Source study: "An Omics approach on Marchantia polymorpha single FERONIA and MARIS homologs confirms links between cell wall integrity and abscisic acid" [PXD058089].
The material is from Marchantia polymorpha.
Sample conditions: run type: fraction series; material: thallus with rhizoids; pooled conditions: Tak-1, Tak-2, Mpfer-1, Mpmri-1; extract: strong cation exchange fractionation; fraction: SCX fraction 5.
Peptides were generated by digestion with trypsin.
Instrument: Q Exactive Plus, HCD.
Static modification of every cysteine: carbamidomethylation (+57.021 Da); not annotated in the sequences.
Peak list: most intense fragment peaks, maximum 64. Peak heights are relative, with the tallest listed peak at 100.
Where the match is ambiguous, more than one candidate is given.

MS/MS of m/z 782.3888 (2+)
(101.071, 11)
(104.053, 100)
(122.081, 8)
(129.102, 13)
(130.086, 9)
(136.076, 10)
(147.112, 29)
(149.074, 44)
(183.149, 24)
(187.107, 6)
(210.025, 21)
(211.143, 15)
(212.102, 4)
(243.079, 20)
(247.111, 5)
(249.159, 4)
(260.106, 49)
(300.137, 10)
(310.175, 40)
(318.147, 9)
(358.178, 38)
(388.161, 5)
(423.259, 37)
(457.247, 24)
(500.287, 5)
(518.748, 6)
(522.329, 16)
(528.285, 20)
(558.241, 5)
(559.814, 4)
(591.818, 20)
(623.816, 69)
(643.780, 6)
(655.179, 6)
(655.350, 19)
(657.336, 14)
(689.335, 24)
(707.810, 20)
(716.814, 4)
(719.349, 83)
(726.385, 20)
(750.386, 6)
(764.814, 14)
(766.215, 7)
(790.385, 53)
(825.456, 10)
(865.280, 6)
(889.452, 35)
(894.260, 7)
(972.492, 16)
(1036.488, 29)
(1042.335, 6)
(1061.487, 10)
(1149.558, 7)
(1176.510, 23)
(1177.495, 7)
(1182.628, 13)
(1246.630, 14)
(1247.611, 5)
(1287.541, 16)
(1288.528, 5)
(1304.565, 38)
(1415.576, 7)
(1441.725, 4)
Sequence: VSMPIM(ox)VAPTAM(ox)QR (99%)
Mass error: +0.7 ppm | Matched intensity: 54% | Bonds covered: 6 of 13 | Observed mass: 1562.763 Da | Order not fixed by the main ion series: V1-S2, P4-I5, P9-R14
Peak annotations:
- 101.071: Imm-Q
- 104.053: Imm-M
- 187.107: b2
- 300.137: b3-H2O
- 318.147: b3
- 358.178: internal PIM(ox)
- 457.247: y4-CH4SO
- 500.287: a5
- 518.748: y9++
- 528.285: b5
- 591.818: y11-CH4SO++
- 623.816: y11++
- 655.350: y6-CH4SO
- 657.336: y12-CH4SO++
- 689.335: y12++
- 719.349: y6
- 726.385: y7-CH4SO
- 750.386: precursor-CH4SO++
- 790.385: y7
- 825.456: y8-CH4SO
- 889.452: y8
- 972.492: y9-CH4SO
- 1036.488: y9
- 1182.628: y11-CH4SO
- 1246.630: y11